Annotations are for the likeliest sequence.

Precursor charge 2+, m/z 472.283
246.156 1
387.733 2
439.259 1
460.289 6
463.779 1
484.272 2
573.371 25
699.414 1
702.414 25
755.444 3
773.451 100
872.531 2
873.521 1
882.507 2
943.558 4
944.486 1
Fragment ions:
ion	m/z
y2+	246.156
y3+	460.289
b5+	484.272
y4+	573.371
y5+	702.414
y6-H2O+	755.444
y6+	773.451
prec+	943.558
ID: AVAELK(hib)AR
Conf.: 90%
Elemental formula: C41H74N12O13
Monoisotopic mass: 942.5498 Da
Share of listed intensity explained: 93%
Measured neutral mass: 942.551 Da

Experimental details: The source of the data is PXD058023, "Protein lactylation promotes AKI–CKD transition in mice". The origin of the sample is Mus musculus. Recorded for this sample: material: kidney. Proteolytic enzyme: trypsin. Instrument | timsTOF Pro. Multiply charged fragments may be listed at their singly charged m/z, since the data were charge-deconvoluted.